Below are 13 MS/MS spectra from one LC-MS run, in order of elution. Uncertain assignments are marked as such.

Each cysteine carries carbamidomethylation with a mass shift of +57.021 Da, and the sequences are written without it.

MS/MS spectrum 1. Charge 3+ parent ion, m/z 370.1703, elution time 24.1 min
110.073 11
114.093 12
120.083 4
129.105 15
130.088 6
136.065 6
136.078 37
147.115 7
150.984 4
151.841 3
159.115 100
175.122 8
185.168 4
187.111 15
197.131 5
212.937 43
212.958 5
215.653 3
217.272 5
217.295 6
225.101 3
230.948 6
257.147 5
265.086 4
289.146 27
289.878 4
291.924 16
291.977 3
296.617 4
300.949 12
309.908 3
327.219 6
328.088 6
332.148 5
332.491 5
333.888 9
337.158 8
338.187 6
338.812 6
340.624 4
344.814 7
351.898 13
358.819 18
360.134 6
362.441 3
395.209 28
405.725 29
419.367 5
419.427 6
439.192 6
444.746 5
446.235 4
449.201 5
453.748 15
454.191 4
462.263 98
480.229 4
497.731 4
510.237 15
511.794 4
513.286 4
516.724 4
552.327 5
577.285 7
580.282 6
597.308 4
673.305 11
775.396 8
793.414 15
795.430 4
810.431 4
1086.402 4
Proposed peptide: NPSHYN[+0.9840]GYR
Match probability: 90%
Elemental formula: C48H65N15O16
Protein's organism: Carnobacterium divergens
Residues whose order the peaks leave open: S3-H4
Peak annotations: imm(H) = 110.073, imm(Y) = 136.078, y1 = 175.122, y5^2 = 337.158, y2 = 338.187, y3 = 395.209, y7^2 = 449.201, y8^2 = 497.731, y4 = 510.237, y5 = 673.305

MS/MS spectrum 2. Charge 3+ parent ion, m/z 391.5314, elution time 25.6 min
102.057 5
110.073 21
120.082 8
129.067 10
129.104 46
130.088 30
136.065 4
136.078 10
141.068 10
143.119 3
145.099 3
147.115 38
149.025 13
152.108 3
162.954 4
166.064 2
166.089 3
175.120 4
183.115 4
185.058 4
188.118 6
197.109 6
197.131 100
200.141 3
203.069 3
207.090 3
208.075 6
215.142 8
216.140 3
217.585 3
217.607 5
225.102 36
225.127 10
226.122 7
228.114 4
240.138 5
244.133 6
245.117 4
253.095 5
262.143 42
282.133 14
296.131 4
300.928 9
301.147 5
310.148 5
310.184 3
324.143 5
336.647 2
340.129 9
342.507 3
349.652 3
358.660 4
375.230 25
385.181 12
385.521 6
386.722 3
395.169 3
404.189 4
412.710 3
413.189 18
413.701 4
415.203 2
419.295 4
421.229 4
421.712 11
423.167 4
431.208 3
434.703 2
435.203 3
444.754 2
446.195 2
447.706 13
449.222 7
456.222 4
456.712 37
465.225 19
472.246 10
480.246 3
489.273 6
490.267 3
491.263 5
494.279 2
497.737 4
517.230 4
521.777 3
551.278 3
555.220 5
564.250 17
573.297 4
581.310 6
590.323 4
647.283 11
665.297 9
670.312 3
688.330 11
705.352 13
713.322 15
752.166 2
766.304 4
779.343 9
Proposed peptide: ELSHDTNLDK isolated at M+1
Match probability: 99%
Elemental formula: C48H78N14O20
Protein's organism: Carnobacterium divergens
Residues whose order the peaks leave open: E1-L2
Peak annotations: a1 = 102.057, imm(H) = 110.073, y1-H2O = 129.104, y1-NH3 = 130.088, y1 = 147.115, y3^2 = 188.118, internal SH-H2O = 207.090, a2 = 215.142, internal SH = 225.102, b2-H2O = 225.127, y2-H2O = 244.133, y2-NH3 = 245.117, internal HD = 253.095, y2 = 262.143, internal SHD = 340.129, y3 = 375.230, precursor-NH3^3 = 385.521, y7^2 = 421.712, b4-H2O = 449.222, y8-H2O^2 = 456.222, y8-NH3^2 = 456.712, y8^2 = 465.225, y4-NH3 = 472.246, y4 = 489.273, b5-H2O = 564.250, y5-NH3 = 573.297, y5 = 590.323, b6-H2O = 665.297, y6-NH3 = 688.330, y6 = 705.352, b7-H2O = 779.343

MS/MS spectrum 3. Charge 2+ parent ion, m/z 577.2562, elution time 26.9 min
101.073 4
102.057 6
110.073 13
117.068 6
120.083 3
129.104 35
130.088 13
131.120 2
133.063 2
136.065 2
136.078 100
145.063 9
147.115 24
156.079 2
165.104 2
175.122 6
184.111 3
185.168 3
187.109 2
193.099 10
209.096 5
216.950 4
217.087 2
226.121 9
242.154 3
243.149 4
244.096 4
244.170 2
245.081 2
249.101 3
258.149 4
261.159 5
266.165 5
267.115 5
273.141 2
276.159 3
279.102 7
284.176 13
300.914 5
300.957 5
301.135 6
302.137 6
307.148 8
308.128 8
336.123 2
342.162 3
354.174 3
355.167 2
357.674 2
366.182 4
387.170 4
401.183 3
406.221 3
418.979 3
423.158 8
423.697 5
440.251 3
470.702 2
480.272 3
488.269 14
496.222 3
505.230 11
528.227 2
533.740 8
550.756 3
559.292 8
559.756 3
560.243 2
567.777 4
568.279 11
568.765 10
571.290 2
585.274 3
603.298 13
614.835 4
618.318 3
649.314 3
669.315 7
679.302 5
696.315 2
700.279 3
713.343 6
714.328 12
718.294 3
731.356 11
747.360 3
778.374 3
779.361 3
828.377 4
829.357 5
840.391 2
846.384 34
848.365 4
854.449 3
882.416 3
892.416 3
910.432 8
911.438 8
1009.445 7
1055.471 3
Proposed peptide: SGYDQN[+0.9840]GFHK
Match probability: 99%
Elemental formula: C50H68N14O18
Residues whose order the peaks leave open: G7-F8
Peak annotations: imm(Q) = 101.073, imm(H) = 110.073, a2 = 117.068, imm(F) = 120.083, y1-H2O = 129.104, y1-NH3 = 130.088, imm(Y) = 136.078, b2 = 145.063, y1 = 147.115, internal DQ = 244.096, y2-H2O = 266.165, internal YD = 279.102, y2 = 284.176, b3 = 308.128, internal GYD = 336.123, internal GFH = 342.162, y6^2 = 366.182, b4 = 423.158, y7^2 = 423.697, y4 = 488.269, y8-H2O^2 = 496.222, y8^2 = 505.230, y9^2 = 533.740, y5 = 603.298, y6-NH3 = 714.328, y6 = 731.356, y7-H2O = 828.377, y7-NH3 = 829.357, y7 = 846.384, y8 = 1009.445

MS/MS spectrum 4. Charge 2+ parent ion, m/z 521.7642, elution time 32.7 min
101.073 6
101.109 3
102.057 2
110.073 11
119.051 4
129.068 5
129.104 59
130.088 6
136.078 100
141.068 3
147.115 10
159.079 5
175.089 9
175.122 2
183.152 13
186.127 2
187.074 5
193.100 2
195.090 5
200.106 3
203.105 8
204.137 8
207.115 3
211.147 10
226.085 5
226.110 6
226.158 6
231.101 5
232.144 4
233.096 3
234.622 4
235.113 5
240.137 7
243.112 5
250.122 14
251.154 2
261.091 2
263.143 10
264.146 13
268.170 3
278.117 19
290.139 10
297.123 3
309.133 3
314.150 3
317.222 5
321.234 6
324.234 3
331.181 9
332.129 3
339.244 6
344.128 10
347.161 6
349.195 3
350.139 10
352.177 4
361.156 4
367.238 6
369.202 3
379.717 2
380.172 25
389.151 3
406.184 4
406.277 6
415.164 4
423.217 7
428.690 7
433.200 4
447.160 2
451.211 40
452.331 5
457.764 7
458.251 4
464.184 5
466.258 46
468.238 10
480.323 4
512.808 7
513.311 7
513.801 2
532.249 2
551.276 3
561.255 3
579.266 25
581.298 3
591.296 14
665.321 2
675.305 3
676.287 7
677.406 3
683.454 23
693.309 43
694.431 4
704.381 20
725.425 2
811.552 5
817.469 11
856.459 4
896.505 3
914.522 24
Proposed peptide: GEYNIPHGR
Match probability: 80%
Peak annotations: imm(E) = 102.057, imm(H) = 110.073, imm(Y) = 136.078, a2 = 159.079, y1 = 175.122, b2 = 187.074, y2 = 232.144, b3-H2O = 332.129, b3 = 350.139, y3-NH3 = 352.177, y3 = 369.202, b4-NH3 = 447.160, b4 = 464.184, y4 = 466.258, y7 = 856.459

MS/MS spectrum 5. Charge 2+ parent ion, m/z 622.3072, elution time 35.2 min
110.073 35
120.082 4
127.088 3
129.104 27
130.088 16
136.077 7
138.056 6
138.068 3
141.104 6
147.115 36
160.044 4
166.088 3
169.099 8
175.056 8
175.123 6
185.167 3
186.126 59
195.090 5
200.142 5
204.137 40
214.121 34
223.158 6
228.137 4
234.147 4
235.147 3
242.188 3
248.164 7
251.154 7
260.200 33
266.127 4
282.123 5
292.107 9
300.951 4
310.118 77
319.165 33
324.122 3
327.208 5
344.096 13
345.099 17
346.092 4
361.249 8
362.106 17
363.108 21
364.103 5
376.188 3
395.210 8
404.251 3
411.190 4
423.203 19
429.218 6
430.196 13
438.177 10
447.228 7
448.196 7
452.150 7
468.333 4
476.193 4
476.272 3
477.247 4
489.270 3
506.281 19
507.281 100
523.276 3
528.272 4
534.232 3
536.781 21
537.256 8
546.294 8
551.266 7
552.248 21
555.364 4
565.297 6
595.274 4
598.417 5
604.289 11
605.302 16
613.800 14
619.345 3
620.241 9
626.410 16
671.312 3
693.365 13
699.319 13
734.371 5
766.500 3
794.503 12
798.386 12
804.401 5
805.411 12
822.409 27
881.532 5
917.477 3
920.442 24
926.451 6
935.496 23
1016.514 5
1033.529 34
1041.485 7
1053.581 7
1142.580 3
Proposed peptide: unknown

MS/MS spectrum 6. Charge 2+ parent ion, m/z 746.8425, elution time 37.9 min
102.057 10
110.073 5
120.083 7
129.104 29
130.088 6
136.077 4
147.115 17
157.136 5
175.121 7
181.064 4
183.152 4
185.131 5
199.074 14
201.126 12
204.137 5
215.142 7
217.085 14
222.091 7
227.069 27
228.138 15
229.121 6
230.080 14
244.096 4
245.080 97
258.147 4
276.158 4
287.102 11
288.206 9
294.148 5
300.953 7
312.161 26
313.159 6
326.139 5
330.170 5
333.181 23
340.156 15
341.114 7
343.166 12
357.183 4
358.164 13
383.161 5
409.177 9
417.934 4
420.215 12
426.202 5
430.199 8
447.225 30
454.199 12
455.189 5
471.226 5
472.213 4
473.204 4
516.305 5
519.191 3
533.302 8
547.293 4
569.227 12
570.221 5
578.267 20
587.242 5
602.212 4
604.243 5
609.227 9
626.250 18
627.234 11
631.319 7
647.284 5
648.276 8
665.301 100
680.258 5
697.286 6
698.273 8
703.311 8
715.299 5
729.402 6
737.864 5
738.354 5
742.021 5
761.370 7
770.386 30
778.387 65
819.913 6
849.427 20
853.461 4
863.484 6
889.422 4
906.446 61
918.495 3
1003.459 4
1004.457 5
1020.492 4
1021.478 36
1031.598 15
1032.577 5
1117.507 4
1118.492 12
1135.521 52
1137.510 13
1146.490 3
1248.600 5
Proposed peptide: EDINN[+0.9840]GAISMNGEK
Match probability: 99%
Elemental formula: C59H97N17O26S
Protein's organism: Carnobacterium divergens
Residues whose order the peaks leave open: E1-D2
Peak annotations: a1 = 102.057, y1-H2O = 129.104, y1-NH3 = 130.088, y1 = 147.115, internal AI-CO = 157.136, internal AI = 185.131, internal IS = 201.126, a2 = 217.085, b2-H2O = 227.069, internal IN = 228.138, internal DI = 229.121, internal NN[+0.9840] = 230.080, internal N[+0.9840]GA = 244.096, b2 = 245.080, y2-H2O = 258.147, y2 = 276.158, internal NN[+0.9840]G = 287.102, a3 = 330.170, y3 = 333.181, b3-H2O = 340.156, internal DIN = 343.166, internal N[+0.9840]GAI = 357.183, b3 = 358.164, y4-NH3 = 430.199, y4 = 447.225, b4-H2O = 454.199, b4-NH3 = 455.189, b4 = 472.213, b5-H2O = 569.227, y5 = 578.267, b5 = 587.242, b6-H2O = 626.250, b6-NH3 = 627.234, y6-H2O = 647.284, y6-NH3 = 648.276, y6 = 665.301, b7-H2O = 697.286, b7-NH3 = 698.273, b7 = 715.299, y7-NH3 = 761.370, y7 = 778.387, y8 = 849.427, y9-NH3 = 889.422, y9 = 906.446, y10-H2O = 1003.459, y10-NH3 = 1004.457, y10 = 1021.478, y11-H2O = 1117.507, y11-NH3 = 1118.492, y11 = 1135.521, y12 = 1248.600

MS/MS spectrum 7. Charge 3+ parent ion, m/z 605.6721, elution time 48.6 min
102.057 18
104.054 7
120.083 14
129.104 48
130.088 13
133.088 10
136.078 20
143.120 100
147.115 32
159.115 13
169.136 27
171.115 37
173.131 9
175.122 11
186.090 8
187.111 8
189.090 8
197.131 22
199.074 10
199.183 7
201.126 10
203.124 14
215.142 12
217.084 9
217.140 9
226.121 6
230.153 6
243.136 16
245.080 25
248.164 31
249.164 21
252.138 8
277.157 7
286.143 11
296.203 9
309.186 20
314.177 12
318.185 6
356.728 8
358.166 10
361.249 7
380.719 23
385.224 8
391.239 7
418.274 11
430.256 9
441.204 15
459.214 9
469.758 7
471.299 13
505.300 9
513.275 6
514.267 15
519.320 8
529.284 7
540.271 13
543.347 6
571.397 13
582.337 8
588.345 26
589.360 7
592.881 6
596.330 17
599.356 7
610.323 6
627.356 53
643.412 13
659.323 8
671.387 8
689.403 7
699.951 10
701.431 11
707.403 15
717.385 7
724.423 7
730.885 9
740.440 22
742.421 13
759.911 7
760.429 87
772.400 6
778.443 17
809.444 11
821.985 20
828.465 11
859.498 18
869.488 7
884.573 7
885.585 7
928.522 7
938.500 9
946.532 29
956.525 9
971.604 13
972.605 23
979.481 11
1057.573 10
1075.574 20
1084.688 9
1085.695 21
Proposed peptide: not identified

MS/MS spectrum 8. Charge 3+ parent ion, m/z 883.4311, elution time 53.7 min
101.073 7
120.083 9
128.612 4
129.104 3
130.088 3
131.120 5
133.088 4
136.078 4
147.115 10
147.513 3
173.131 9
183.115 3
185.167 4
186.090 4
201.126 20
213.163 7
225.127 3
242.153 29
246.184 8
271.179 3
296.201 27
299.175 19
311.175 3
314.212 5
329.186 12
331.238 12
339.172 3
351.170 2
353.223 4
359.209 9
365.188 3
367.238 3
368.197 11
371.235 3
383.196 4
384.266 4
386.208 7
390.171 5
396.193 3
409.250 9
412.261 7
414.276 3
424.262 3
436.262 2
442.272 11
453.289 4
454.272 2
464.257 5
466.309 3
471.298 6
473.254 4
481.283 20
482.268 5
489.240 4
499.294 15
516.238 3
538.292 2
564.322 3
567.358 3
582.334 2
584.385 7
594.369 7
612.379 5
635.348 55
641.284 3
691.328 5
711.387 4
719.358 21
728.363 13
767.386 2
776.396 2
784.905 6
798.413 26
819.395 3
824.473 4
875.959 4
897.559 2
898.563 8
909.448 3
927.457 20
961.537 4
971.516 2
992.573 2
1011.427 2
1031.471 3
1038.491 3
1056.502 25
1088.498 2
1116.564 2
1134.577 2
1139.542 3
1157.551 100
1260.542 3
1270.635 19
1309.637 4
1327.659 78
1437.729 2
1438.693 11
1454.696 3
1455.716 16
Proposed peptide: ILHAEFLSVSGFSGN[+0.9840]GPDQSMNPSR
Match probability: 85%
Elemental formula: C114H174N32O39S
Residues whose order the peaks leave open: I1-E5, S8-S13, G14-N15, P17-D18, S20-M21, P23-R25
Peak annotations: imm(Q) = 101.073, imm(F) = 120.083, y3 = 359.209, y4 = 473.254, y9^2 = 516.238, b5 = 564.322, y6 = 691.328, b6 = 711.387, y7 = 819.395, b7 = 824.473, b9-H2O = 992.573, y9 = 1031.471, y10 = 1088.498, y12 = 1260.542

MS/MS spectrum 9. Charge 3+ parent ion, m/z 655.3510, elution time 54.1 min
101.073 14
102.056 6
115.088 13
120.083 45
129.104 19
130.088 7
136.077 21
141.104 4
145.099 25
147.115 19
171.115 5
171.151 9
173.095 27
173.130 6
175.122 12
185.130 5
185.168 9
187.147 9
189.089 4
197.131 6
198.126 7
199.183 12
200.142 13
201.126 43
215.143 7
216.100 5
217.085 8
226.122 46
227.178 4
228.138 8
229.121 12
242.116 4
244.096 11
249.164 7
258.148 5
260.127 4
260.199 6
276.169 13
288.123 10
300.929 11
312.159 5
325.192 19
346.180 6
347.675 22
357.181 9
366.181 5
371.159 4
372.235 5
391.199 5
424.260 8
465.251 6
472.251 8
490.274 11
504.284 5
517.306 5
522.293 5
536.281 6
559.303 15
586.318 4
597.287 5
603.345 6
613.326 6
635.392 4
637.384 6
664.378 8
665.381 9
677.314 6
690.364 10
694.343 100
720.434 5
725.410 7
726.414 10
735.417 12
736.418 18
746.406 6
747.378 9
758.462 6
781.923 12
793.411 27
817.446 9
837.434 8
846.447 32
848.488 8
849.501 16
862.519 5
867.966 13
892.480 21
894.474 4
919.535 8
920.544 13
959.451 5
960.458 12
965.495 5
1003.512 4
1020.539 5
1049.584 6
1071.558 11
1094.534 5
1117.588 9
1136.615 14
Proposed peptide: NELKDFVPQVVPCVYR isolated at M+1
Match probability: 99%
Elemental formula: C89H139N23O25S
Residues whose order the peaks leave open: N1-E2, K4-F6, C13-Y15
Peak annotations: imm(Q) = 101.073, imm(E) = 102.056, imm(F) = 120.083, imm(Y) = 136.077, y1 = 175.122, a2 = 216.100, b2 = 244.096, internal VPQ = 325.192, y5^2 = 347.675, b3 = 357.181, internal KDF = 391.199, internal VPQV = 424.260, b8^2 = 472.251, internal KDFV = 490.274, internal LKDF = 504.284, b9^2 = 536.281, y9^2 = 559.303, y4 = 597.287, y5-NH3 = 677.314, y5 = 694.343, b6 = 747.378, y6 = 793.411, b7 = 846.447, y7 = 892.480, y8-NH3 = 1003.512, y8 = 1020.539, b9 = 1071.558, y9 = 1117.588

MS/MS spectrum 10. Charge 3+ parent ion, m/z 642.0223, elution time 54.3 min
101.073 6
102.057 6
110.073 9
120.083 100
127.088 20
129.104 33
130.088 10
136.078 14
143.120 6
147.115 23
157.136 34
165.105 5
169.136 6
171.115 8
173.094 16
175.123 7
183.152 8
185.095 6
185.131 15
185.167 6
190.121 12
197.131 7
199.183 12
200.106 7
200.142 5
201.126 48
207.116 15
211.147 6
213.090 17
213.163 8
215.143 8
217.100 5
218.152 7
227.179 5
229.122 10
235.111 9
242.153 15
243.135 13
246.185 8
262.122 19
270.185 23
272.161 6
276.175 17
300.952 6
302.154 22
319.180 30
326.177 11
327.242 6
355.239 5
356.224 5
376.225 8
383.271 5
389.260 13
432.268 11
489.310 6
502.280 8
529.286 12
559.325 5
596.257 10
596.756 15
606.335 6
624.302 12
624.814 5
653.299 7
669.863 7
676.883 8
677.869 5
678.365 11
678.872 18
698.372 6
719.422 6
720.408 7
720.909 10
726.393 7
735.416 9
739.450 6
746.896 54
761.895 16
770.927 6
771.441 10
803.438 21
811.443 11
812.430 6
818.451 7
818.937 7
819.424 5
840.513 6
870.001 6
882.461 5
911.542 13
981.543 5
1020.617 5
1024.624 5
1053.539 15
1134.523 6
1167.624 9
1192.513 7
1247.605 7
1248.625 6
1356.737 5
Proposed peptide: [+43.0058]-FKLPDIGEGIHEGEIVK
Match probability: 85%
Elemental formula: C87H138N22O27
Residues whose order the peaks leave open: F1-K2, D5-I6, G7-E8, G9-I10, H11-I15
Peak annotations: imm(E) = 102.057, imm(H) = 110.073, imm(F) = 120.083, y1-H2O = 129.104, y1-NH3 = 130.088, y1 = 147.115, y2 = 246.185, b2-NH3 = 302.154, b2 = 319.180, internal LPD = 326.177, b3 = 432.268, y13^2 = 698.372, y14^2 = 746.896, y15^2 = 803.438, y7 = 811.443, y9 = 981.543, y11 = 1167.624

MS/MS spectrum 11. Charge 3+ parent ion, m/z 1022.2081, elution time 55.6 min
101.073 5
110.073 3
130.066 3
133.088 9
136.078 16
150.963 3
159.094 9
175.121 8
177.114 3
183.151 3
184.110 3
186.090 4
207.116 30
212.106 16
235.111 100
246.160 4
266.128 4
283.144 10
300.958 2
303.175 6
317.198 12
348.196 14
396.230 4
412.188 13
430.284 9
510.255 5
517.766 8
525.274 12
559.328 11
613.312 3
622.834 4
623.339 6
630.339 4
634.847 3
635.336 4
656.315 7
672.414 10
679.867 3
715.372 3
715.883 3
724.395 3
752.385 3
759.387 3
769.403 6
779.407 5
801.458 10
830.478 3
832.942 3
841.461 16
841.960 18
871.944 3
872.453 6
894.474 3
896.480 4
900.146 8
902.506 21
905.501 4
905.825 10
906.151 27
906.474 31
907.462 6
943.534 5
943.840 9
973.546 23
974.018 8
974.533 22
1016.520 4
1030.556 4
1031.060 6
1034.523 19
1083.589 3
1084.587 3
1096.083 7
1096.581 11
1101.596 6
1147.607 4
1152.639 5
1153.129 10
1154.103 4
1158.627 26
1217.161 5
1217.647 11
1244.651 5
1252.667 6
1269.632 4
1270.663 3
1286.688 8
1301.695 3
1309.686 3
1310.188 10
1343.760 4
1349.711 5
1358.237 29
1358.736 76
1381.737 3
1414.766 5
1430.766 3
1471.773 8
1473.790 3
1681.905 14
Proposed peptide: YALPNAEIMIHQPLGGAQGQATEIEIAAR isolated at M+2
Match probability: 99%
Elemental formula: C134H216N38O42S
Protein's organism: Carnobacterium divergens
Residues whose order the peaks leave open: Y1-A2, E7-I8, H11-Q12, P13-L14, G15-A17
Peak annotations: imm(Q) = 101.073, imm(H) = 110.073, imm(Y) = 136.078, y1 = 175.121, internal PN-CO = 184.110, internal NA = 186.090, a2 = 207.116, internal PN = 212.106, b2 = 235.111, y2 = 246.160, internal HQ = 266.128, internal PNA = 283.144, y3 = 317.198, b3 = 348.196, internal ALPN = 396.230, internal PNAE = 412.188, y4 = 430.284, internal MIHQ = 510.255, internal PNAEI = 525.274, y5 = 559.328, b6-NH3 = 613.312, b6 = 630.339, y12-H2O^2 = 634.847, y12-NH3^2 = 635.336, internal PNAEIM = 656.315, y6 = 672.414, y7 = 801.458, y17-NH3^2 = 832.942, y17^2 = 841.461, y17^2+i = 841.960, y18-H2O^2 = 896.480, y8 = 902.506, y9 = 973.546, y19^2 = 974.018, y20^2 = 1030.556, y20^2+i = 1031.060, y10-H2O = 1083.589, y10-NH3 = 1084.587, y21^2 = 1096.083, y21^2+i = 1096.581, y10 = 1101.596, y11 = 1158.627, y24^2 = 1252.667, y12 = 1286.688, y25^2 = 1309.686, y25^2+i = 1310.188, y26-NH3^2 = 1349.711, y27^2 = 1414.766, y15 = 1471.773, y17 = 1681.905

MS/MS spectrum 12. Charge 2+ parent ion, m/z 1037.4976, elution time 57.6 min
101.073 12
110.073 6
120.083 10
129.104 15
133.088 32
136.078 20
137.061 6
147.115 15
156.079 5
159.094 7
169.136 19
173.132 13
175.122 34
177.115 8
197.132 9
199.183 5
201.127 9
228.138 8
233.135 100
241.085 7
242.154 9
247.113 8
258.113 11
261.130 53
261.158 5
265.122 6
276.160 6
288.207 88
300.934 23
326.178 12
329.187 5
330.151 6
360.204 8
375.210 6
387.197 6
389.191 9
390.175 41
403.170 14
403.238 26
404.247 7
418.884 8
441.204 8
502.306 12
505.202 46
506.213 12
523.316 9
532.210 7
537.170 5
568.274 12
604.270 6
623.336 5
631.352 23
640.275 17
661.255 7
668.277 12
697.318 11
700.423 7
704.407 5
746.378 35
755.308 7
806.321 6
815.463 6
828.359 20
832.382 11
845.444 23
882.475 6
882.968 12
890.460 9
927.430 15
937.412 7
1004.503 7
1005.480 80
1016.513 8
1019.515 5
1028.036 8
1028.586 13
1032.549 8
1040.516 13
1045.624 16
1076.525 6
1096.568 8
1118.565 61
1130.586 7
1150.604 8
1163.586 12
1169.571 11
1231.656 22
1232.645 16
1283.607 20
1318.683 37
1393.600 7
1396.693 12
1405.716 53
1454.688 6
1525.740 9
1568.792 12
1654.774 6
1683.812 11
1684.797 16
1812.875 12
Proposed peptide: M[+15.9949]IEDYSSLLCVDEVDIR isolated at M+1
Match probability: 99%
Elemental formula: C87H141N21O33S2
Residues whose order the peaks leave open: M1-I2
Peak annotations: imm(Y) = 136.078, internal SL-CO = 173.132, y1 = 175.122, b2-CH4SO = 197.132, internal SL = 201.127, a2 = 233.135, b2 = 261.130, y2 = 288.207, b3-CH4SO = 326.178, b3 = 390.175, y3 = 403.238, b4-CH4SO = 441.204, y4 = 502.306, b4 = 505.202, b5-CH4SO = 604.270, y5 = 631.352, a5 = 640.275, b5 = 668.277, y6 = 746.378, b6 = 755.308, y7 = 845.444, b8-H2O = 937.412, b9-CH4SO = 1004.503, y8 = 1005.480, y9 = 1118.565, y10 = 1231.656, y11 = 1318.683, y12 = 1405.716, y13 = 1568.792, y14 = 1683.812, y15 = 1812.875

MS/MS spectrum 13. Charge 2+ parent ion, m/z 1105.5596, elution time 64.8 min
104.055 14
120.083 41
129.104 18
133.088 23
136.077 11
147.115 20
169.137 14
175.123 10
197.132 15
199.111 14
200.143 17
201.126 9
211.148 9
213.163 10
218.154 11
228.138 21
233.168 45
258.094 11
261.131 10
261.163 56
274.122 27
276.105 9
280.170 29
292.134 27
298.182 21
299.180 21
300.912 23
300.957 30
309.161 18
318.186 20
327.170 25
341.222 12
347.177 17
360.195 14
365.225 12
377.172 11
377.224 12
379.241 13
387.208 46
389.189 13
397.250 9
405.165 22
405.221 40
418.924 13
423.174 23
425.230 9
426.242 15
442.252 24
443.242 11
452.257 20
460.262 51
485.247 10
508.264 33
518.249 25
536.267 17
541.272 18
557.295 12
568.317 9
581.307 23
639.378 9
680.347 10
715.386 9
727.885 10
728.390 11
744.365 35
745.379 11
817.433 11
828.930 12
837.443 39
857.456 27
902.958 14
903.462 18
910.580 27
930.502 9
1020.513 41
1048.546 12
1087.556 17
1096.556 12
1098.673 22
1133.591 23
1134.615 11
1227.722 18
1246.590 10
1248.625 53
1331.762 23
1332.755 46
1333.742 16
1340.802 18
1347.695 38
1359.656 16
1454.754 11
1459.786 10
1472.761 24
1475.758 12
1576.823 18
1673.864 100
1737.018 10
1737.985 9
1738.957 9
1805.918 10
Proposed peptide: IFGSMPTQVDIYLYESFAK isolated at M+1
Match probability: 99%
Elemental formula: C104H153N21O30S
Protein's organism: Carnobacterium divergens
Residues whose order the peaks leave open: I1-F2
Peak annotations: imm(M) = 104.055, imm(F) = 120.083, y1-H2O = 129.104, imm(Y) = 136.077, y1 = 147.115, y2-H2O = 200.143, y2-NH3 = 201.126, y2 = 218.154, a2 = 233.168, internal GSM-H2O = 258.094, b2 = 261.163, internal FGS-H2O = 274.122, internal GSM = 276.105, internal FGS = 292.134, internal PTQ-H2O = 309.161, b3 = 318.186, internal PTQ = 327.170, y3 = 365.225, a4 = 377.224, b4-H2O = 387.208, b4 = 405.221, internal FGSM = 423.174, internal PTQV = 426.242, y4 = 452.257, a5 = 508.264, b5-H2O = 518.249, b5 = 536.267, internal PTQVD = 541.272, y5 = 581.307, y6 = 744.365, y14-NH3^2 = 828.930, y14^2 = 837.443, y7 = 857.456, y15^2 = 902.958, y15^2+i = 903.462, y8 = 1020.513, precursor-NH3^2 = 1096.556, y9 = 1133.591, y10 = 1248.625, y11 = 1347.695, y12 = 1475.758, y13 = 1576.823, y14 = 1673.864

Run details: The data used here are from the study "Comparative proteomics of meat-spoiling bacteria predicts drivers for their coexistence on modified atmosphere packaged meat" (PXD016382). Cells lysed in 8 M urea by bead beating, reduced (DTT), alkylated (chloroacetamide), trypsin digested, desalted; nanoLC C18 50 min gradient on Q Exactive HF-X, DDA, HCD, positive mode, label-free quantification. Conditions of this sample: material: bacterial cells; medium: meat simulation medium; time: exponential growth phase. Enzymatic digestion was performed using trypsin. The instrument in this experiment was Q Exactive HF-X; ions were fragmented by HCD.